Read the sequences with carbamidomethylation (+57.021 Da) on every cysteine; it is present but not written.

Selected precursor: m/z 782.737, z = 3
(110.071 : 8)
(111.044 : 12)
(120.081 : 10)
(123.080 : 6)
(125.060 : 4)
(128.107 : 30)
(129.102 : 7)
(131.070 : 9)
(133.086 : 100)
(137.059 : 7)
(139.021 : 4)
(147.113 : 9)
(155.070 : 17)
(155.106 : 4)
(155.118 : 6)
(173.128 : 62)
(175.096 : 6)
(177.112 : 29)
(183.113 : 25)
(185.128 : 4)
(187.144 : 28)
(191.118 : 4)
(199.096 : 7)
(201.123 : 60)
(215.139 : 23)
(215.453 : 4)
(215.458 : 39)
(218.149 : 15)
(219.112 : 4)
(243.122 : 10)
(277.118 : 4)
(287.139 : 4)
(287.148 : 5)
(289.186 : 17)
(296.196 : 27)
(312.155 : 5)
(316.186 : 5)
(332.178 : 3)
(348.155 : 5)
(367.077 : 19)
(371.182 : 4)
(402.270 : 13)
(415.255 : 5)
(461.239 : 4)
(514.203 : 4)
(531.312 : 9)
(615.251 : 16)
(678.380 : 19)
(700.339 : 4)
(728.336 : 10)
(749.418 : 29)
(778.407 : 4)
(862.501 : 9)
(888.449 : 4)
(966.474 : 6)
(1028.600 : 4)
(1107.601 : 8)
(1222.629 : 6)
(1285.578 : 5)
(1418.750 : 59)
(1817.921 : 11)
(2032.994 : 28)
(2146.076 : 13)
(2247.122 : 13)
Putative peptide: VTLTDGGFHPVDSSAIAFEIAAK
How sure: 0.99
Not ruled out: nothing close
Formula: C106H164N26O34; Calculated mass: 2345.1903 Da; Matched intensity: 59%; Cleavages seen: 16 of 22; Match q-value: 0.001; From protein: Elongation factor G 1 (fusA, P28371); Position in protein: 562-584; Precursor neutral mass: 2345.189 Da
Fragment annotation: {"immonium H": 110.071, "immonium F": 120.081, "y1-18": 129.102, "y1": 147.113, "a2": 173.128, "b2-18": 183.113, "int. AI": 185.128, "int. TL-28": 187.144, "int. AF-28": 191.118, "b2": 201.123, "int. TL": 215.139, "y2": 218.149, "int. AF": 219.112, "int. FE": 277.118, "y3": 289.186, "b3-18": 296.196, "int. PVD": 312.155, "int. TLT": 316.186, "int. AFE": 348.155, "y4": 402.270, "b4": 415.255, "int. IAFE": 461.239, "y5": 531.312, "y6": 678.380, "y7": 749.418, "y15(2+)": 778.407, "y8": 862.501, "y19(2+)": 966.474, "y11": 1107.601, "y12": 1222.629, "y14": 1418.750, "y20": 2032.994, "y21": 2146.076, "y22": 2247.122}

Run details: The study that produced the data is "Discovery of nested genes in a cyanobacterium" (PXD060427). Sample: Synechocystis sp. PCC 6803. Conditions of this sample: strain: PCC 6803; material: cells; genotype: wild type with plasmid pVZ322S expressing Slr1079-3xFLAG; treatment: bait: Slr1079-3xFLAG; time: 24 h after rhamnose induction; medium: CD medium (high-density cultivation); extract: anti-FLAG co-immunoprecipitation eluate. Digestion protease: trypsin. The instrument was Q Exactive HF. Processing: isotope clusters collapsed and converted to charge 1; other peaks left as measured.